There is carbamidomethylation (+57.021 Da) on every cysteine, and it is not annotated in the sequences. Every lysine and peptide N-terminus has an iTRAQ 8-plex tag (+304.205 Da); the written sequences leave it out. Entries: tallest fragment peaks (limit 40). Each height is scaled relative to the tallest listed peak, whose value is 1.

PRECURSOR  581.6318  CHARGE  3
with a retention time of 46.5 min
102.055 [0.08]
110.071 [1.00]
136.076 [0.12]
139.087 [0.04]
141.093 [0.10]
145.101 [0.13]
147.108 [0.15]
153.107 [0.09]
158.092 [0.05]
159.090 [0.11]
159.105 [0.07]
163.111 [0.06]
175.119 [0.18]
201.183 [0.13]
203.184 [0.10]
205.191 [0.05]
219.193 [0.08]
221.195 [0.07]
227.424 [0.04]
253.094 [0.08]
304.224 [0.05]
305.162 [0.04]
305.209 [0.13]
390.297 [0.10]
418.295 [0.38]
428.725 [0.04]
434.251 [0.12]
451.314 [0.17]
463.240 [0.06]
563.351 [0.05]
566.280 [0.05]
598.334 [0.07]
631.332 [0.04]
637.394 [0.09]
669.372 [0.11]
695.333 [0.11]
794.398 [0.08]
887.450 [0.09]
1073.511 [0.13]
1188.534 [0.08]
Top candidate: IHN[Deamidated]GESMAYLFR, probability 99%
Mods: deamidation on N3 | Elemental formula: C71[13C]7H119N20[15N]O22S | Monoisotopic mass: 1741.8764 Da | Mass error: -1.6 ppm | Matched intensity: 55% | Cleavages seen: 7 of 11 | Neutral mass: 1741.874 Da | Residues whose order the peaks leave open: G4-E5, S6-M7, Y9-F11
Fragment matches: E immonium 102.06, H immonium 110.07, Y immonium 136.08, y1-NH3 158.09, y1 175.12, HN[Deamidated] internal 253.09, y2-NH3 305.16, a1 390.30, b1 418.30, b5(2+) 428.73, b6-H2O(2+) 463.24, y4 598.33, y5 669.37, y7 887.45, y9 1073.51, y10 1188.53

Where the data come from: The origin of the sample is Capra hircus. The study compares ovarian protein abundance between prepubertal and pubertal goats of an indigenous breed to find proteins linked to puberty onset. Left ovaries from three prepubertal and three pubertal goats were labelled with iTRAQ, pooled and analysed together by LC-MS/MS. Recorded for this sample: strain: Anhui white goat; material: ovary; itraq mix: prepubertal and pubertal ovaries. Proteins were cut into peptides with trypsin. Instrument for these spectra: Q Exactive HF.